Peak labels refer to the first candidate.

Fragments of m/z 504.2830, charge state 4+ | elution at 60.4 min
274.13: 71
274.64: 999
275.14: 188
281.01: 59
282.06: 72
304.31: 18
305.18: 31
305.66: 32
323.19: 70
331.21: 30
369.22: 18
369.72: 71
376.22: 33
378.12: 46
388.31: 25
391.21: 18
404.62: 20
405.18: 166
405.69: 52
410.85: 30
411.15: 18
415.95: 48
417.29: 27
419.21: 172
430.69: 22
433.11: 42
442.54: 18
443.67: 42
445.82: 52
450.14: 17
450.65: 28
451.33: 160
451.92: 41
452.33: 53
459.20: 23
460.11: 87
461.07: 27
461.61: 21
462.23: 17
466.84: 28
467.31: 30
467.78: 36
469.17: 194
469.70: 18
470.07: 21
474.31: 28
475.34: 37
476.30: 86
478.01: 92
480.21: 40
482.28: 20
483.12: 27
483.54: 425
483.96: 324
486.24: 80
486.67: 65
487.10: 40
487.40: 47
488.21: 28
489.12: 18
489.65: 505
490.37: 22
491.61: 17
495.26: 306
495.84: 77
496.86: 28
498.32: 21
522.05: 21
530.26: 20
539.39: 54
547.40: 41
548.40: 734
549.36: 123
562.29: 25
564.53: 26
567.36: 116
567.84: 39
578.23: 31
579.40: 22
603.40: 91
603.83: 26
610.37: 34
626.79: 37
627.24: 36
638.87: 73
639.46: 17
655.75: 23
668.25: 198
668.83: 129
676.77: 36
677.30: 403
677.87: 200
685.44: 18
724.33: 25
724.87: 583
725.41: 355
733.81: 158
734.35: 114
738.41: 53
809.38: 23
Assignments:
451.33: y1 +K(+304.21)
548.40: y2 +P
274.64: y2²⁺
603.40: y8²⁺
376.22: b1 +(+304.21)-A
610.37: b3 +YA
809.38: b5 +QA
469.17: b6²⁺ +Q
677.30: b10²⁺
733.81: b11²⁺ +L
668.25: b10-H2O²⁺
724.87: b11-H2O²⁺
549.36: y2 isotope
Plausible peptides: {"(+304.21)-AYAQAQADETLPK(+304.21)": "99%"}
Precursor error: +0.0 ppm
Backbone bonds with an ion: 7 of 12
Protein match: Ferrous iron transport periplasmic protein EfeO, contains peptidase-M75 domain and (Frequently) cupredoxin-like domain (KY5_2273, A0A291Q6D4)
Protein positions: 150-162
Taxon: Streptomyces formicae
Order not shown by the fragments: Y2-A3, Q4-A5, A7-T10

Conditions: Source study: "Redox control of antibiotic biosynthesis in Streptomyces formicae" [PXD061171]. The sample was obtained from Streptomyces formicae. Conditions of this sample: material: whole-cell biomass; medium: SFM agar; time: 5 days growth. Enzymatic digestion was performed using trypsin. Fragmentation: CID; instrument: Orbitrap Eclipse. Expect fragment mass errors of up to 0.5 m/z.